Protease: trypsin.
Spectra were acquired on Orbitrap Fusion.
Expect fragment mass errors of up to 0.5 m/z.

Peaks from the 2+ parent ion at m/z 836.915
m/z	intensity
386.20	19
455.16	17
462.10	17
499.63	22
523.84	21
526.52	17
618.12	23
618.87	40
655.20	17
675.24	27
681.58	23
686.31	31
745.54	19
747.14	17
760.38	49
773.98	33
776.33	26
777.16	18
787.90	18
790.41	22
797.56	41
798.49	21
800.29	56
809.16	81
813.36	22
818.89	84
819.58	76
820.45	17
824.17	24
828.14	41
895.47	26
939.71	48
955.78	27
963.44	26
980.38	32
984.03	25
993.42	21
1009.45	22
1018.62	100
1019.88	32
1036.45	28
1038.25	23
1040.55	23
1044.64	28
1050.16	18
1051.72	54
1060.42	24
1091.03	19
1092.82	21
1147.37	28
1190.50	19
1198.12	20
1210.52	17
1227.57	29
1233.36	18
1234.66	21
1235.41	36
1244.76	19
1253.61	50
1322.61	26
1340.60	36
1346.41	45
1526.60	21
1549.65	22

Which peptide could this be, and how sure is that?
GFFSSEWSDAILSVK (0.99)

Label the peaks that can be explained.
| m/z | ion |
|---|---|
| 745.54 | y7 |
| 1018.62 | y9 |
| 1147.37 | y10 |
| 1234.66 | y11 |
| 618.12 | y11++ |
| 655.20 | b6 |
| 1227.57 | b11 |
| 1340.60 | b12 |
| 1526.60 | b14 |
| 1322.61 | b12-H2O |
| 828.14 | prec-H2O++ |

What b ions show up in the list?
b6, b11, b12 and b14.

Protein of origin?
FAD-binding PCMH-type domain-containing protein (KP509_31G007000, A0A8T2QVE2), residues 559 to 573.

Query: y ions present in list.
y7, y9, y10 and y11.